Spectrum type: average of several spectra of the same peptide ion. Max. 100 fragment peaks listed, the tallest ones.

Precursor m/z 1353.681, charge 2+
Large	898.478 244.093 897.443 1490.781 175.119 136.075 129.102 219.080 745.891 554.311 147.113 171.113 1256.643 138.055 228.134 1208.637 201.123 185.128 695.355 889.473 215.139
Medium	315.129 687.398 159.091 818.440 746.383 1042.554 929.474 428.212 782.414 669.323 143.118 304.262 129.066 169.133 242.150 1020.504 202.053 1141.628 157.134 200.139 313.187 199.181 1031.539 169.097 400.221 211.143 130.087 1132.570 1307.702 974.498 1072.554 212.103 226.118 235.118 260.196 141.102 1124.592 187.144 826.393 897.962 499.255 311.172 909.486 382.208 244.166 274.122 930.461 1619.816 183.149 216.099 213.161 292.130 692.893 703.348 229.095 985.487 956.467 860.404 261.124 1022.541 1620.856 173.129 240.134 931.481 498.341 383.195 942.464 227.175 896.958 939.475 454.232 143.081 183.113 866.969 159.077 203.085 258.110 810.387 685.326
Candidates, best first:
1) AGDLAAM[+15.9949]LTNLEPHDVLFIDEIHR, high
Calculated monoisotopic mass: 2705.3483 Da | Organism: Escherichia coli | Order not shown by the fragments: A1-G2, L4-A5, M7-T9, P13-H14, E21-H23
Annotation:
m/z 129.066: b2
m/z 175.119: y1
m/z 216.099: a3
m/z 244.093: b3
m/z 400.221: a5
m/z 428.212: b5
m/z 454.232: int. NLEP
m/z 499.255: b6
m/z 554.311: y4
m/z 669.323: y5
m/z 745.891: y12++
m/z 746.383: y12++ 13C
m/z 782.414: y6
m/z 810.387: y13++
m/z 860.404: b9
m/z 866.969: y14++
m/z 889.473: b17++
m/z 929.474: y7
m/z 956.467: b10-H2O
m/z 974.498: b10
m/z 1022.541: y17-NH3++
m/z 1042.554: y8
m/z 1124.592: y9-NH3
m/z 1132.570: b21-H2O++
m/z 1141.628: y9
m/z 1256.643: y10
m/z 1490.781: y12
m/z 1619.816: y13

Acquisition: Organism of origin: Escherichia coli. Fragmentation: HCD.